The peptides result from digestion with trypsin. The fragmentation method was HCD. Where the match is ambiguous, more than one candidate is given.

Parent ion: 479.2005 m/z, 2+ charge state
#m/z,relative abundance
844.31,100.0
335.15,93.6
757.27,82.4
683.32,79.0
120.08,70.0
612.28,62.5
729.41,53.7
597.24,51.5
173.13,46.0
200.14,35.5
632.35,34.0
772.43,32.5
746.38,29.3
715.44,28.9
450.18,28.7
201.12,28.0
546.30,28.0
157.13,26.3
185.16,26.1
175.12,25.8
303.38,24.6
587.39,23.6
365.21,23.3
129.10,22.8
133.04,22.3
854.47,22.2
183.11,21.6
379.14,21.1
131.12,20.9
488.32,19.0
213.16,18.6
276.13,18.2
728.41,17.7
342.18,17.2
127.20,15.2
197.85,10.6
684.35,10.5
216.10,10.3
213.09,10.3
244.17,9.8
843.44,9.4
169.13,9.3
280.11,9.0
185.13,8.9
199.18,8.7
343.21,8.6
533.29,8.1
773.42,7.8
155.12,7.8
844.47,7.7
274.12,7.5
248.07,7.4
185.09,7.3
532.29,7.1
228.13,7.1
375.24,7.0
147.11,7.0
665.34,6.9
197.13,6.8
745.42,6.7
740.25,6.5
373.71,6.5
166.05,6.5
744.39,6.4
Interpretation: LSC[+57.0215]FDC[+57.0215]R (99%)
Mods: carbamidomethylation on C3 and carbamidomethylation on C6
Precursor error: +2.1 ppm
Share of listed intensity explained: 40%
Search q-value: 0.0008
Neutral mass: 956.386 Da
Labelled peaks:
y1 +R: 175.12
y2 +C[+57.0215]: 335.15
y3 +D: 450.18
y4 +F: 597.24
y5 +C[+57.0215]: 757.27
y5^2: 379.14
y6 +S: 844.31
b2 +LS: 201.12
y5-NH3: 740.25
b2-H2O: 183.11
a2: 173.13
imm. F: 120.08
imm. C(cam): 133.04